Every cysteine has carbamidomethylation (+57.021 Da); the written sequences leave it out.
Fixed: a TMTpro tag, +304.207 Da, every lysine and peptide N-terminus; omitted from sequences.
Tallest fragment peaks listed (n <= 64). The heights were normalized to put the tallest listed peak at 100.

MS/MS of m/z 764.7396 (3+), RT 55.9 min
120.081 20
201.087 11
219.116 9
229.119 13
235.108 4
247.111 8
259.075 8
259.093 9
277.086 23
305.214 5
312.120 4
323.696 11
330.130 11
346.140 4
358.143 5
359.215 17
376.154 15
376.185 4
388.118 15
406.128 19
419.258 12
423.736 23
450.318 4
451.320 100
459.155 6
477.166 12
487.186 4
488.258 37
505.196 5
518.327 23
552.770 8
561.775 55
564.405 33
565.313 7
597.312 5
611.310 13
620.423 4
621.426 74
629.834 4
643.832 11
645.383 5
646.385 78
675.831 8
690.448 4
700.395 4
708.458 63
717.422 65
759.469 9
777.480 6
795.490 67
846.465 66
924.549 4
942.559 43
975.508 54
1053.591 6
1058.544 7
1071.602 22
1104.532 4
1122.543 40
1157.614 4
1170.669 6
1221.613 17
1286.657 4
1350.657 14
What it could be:
  NVQAEEM(ox)VEFSSGLK, high
Elemental formula: C87[13C]14H164N20[15N]4O33S
Calculated monoisotopic mass: 2291.1964 Da
Intensity explained: 81%
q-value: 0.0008
Species: Mus musculus
Neutral mass: 2291.197 Da
Peaks accounted for: immonium F (120.08), internal-AE (201.09), internal-M(ox)V-CO (219.12), internal-VE (229.12), internal-FS (235.11), internal-M(ox)V (247.11), internal-EM(ox)-H2O (259.08), internal-EE (259.09), internal-EM(ox) (277.09), tag ion (305.21), internal-AEE-H2O (312.12), internal-AEE (330.13), internal-EM(ox)V-H2O (358.14), internal-EM(ox)V (376.15), internal-VEF (376.19), internal-EEM(ox)-H2O (388.12), internal-EEM(ox) (406.13), b1 (419.26), y1 (451.32), internal-AEEM(ox) (477.17), internal-EEM(ox)V (505.20), b2 (518.33), y2 (564.41), y3 (621.43), b3 (646.39), y4-H2O (690.45), b4-NH3 (700.40), y4 (708.46), b4 (717.42), y5-H2O (777.48), y5 (795.49), b5 (846.47), y6-H2O (924.55), y6 (942.56), b6 (975.51), y7-H2O (1053.59), b7-CH4SO (1058.54), y7 (1071.60), b7-H2O (1104.53), b7 (1122.54), b8-CH4SO (1157.61), y8 (1170.67), b8 (1221.61), b9-CH4SO (1286.66), b9 (1350.66)

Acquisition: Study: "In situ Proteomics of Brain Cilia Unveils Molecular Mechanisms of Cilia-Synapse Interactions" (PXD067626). The sample was prepared from Mus musculus. Conditions of this sample: extract: streptavidin-enriched biotinylated proteins. Digestion protease: trypsin. The method of fragmentation was HCD.